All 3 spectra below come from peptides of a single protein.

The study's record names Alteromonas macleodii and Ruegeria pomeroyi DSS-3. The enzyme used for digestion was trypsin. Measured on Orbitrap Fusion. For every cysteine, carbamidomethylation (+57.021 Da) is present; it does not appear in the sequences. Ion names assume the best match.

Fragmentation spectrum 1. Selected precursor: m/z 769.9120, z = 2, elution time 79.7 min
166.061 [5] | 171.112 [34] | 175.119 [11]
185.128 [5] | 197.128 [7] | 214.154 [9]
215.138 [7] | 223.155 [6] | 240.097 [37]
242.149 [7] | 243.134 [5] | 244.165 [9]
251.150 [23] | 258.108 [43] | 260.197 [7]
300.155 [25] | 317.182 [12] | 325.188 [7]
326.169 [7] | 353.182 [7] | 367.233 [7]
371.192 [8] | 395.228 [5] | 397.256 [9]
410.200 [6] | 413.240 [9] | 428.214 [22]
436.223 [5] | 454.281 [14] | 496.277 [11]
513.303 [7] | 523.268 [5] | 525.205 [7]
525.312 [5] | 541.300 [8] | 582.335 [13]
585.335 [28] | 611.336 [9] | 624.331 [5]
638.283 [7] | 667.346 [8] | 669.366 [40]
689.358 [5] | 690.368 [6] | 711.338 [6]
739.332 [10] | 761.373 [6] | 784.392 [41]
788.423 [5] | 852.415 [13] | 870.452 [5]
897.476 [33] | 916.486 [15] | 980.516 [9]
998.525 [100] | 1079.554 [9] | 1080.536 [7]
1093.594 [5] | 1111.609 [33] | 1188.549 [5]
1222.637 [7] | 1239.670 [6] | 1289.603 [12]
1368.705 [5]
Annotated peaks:
mz,ion
260.197,y2
397.256,y3
454.281,y4
525.312,y5
582.335,y6
669.366,y7
784.392,y8
897.476,y9
998.525,y10
1111.609,y11
1239.670,y12
1368.705,y13
171.112,b2
300.155,b3
428.214,b4
541.300,b5
870.452,b8
980.516,y10-18
1093.594,y11-18
1222.637,y12-17
611.336,y12-18^2
410.200,b4-18
624.331,b6-18
513.303,a5
197.128,internal-IT-18
214.154,internal-QI-28
215.138,internal-IT
223.155,internal-HL-28
240.097,internal-EQ-18
242.149,internal-QI
243.134,internal-IE
251.150,internal-HL
258.108,internal-EQ
353.182,internal-IEQ-18
371.192,internal-IEQ
Shortlist:
- GIEQITLDSGAGHLK (very high, 99%)

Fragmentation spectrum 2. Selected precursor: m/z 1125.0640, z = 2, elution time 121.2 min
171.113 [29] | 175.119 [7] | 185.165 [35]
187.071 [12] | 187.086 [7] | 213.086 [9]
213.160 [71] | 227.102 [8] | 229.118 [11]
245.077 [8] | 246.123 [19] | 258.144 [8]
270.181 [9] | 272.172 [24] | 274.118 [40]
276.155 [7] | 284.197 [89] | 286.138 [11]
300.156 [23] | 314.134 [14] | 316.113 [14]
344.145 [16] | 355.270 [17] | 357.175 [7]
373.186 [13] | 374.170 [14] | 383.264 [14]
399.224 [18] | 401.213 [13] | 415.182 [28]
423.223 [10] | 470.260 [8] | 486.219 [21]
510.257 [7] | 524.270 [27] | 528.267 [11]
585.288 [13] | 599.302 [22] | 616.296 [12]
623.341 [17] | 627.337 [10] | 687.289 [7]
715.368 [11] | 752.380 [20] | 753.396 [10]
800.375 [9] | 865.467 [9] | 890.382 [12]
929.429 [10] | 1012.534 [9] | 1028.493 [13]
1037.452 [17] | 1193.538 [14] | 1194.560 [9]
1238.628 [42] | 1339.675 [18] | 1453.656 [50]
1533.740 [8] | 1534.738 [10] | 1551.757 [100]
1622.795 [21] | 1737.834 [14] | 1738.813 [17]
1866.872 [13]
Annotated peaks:
mz,ion
276.155,y2
423.223,y3
524.270,y4
623.341,y5
752.380,y6
865.467,y7
1012.534,y8
1238.628,y10
1339.675,y11
1551.757,y13
1622.795,y14
1737.834,y15
1866.872,y16
213.160,b2
284.197,b3
383.264,b4
627.337,b6
258.144,y2-18
1533.740,y13-18
1534.738,y13-17
185.165,a2
355.270,a4
171.113,internal-VA
187.071,internal-DA
213.086,internal-PD
227.102,internal-PE
229.118,internal-VE
245.077,internal-ED
270.181,internal-VAV
300.156,internal-AVE
314.134,internal-PDT
316.113,internal-EDA
344.145,internal-VED
374.170,internal-PEF
399.224,internal-VAVE
415.182,internal-AVED
616.296,internal-PEFIE
715.368,internal-PEFIEV
Shortlist:
- IVAVEDAPDTPEFIEVTFEK (very high, 99%)

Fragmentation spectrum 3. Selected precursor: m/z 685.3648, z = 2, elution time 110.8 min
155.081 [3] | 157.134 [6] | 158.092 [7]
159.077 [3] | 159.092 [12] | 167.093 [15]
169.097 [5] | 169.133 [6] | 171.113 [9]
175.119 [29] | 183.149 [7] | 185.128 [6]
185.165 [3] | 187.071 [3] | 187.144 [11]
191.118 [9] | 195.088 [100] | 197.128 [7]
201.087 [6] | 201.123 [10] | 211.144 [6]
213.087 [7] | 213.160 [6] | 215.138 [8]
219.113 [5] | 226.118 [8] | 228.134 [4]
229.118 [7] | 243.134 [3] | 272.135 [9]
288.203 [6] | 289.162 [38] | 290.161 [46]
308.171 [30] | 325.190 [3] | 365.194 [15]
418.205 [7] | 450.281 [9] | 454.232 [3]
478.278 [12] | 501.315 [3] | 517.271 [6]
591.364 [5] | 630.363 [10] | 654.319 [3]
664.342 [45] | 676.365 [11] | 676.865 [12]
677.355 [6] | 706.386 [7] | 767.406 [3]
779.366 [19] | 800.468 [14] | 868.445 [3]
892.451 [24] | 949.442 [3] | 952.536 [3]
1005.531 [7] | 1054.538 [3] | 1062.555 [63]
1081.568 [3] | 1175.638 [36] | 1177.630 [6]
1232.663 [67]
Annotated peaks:
mz,ion
175.119,y1
289.162,y2
418.205,y3
517.271,y4
664.342,y5
779.366,y6
892.451,y7
1005.531,y8
1062.555,y9
1175.638,y10
1232.663,y11
195.088,b2
308.171,b3
365.194,b4
478.278,b5
591.364,b6
706.386,b7
952.536,b9
1081.568,b10
158.092,y1-17
272.135,y2-17
290.161,b3-18
167.093,a2
450.281,a5
676.365,precursor-18^2
171.113,internal-GI
201.123,internal-LD-28
228.134,internal-GIG
229.118,internal-LD
676.865,precursor-18^2+i
Shortlist:
- HGIGLLDFVENR (very high, 99%)

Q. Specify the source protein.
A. Argininosuccinate synthase (argG, Q5LWG3, Ruegeria pomeroyi).

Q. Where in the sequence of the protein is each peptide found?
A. IVAVEDAPDTPEFIEVTFEK (211-230), HGIGLLDFVENR (257-268), GIEQITLDSGAGHLK (292-306).

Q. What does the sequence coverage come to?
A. That is 47 of 409 residues, so 11%.